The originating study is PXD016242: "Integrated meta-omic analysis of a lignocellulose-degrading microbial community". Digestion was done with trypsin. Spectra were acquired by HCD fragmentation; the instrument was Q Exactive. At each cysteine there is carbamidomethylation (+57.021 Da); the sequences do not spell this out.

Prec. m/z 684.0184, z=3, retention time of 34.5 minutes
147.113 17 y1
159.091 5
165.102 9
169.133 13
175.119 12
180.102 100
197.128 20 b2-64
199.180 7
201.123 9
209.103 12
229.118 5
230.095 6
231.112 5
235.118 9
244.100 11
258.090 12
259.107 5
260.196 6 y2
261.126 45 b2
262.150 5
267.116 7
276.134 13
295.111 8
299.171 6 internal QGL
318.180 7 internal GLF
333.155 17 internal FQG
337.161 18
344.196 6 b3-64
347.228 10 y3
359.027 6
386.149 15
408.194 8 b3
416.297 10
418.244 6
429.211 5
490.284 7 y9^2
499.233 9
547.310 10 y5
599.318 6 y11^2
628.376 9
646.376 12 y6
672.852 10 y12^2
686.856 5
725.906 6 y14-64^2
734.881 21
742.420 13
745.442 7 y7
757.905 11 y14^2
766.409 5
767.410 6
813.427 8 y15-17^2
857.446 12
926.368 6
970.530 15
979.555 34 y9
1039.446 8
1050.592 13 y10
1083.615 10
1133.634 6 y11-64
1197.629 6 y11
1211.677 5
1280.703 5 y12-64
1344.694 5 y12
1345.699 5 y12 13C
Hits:
#1 LM[+15.9949]FQGLFM[+15.9949]APHVVAESLK (firm)
Mods: oxidation on M2 and oxidation on M8; Elemental formula: C94H148N22O25S2; Calculated mass: 2049.0427 Da; Backbone bonds with an ion: 13 of 17; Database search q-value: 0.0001; Protein: Aluminum resistance family protein (Cthe_0794, A3DDK0); Location: 286-303; Measured neutral mass: 2049.033 Da